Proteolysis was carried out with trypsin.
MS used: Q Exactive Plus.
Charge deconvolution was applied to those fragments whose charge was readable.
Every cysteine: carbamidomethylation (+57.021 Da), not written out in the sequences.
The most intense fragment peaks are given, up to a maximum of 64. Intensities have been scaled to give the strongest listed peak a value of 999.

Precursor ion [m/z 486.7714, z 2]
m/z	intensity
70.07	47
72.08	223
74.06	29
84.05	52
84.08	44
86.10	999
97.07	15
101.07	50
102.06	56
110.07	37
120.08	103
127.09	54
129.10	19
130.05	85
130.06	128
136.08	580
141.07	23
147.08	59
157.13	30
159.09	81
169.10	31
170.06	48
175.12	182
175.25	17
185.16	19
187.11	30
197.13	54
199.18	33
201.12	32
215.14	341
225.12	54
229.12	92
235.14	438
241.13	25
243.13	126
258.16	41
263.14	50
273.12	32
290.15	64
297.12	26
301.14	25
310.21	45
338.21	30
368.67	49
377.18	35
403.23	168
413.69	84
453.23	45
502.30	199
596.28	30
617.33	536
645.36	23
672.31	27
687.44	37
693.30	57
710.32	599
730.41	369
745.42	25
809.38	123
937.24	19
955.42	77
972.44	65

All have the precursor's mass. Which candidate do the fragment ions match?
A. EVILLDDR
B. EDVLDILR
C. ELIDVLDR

Choice C, ELIDVLDR.

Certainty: 99%
Labelled peaks: {"imm(V)": 72.08, "imm(E-H2O)": 84.05, "imm(L/I)": 86.10, "a1": 102.06, "y1": 175.12, "int. ID-CO": 201.12, "a2": 215.14, "b2-H2O": 225.12, "int. ID": 229.12, "b2": 243.13, "y2-NH3": 273.12, "y2": 290.15, "b3-H2O": 338.21, "y3": 403.23, "b4-H2O": 453.23, "y4": 502.30, "y5": 617.33, "y6": 730.41}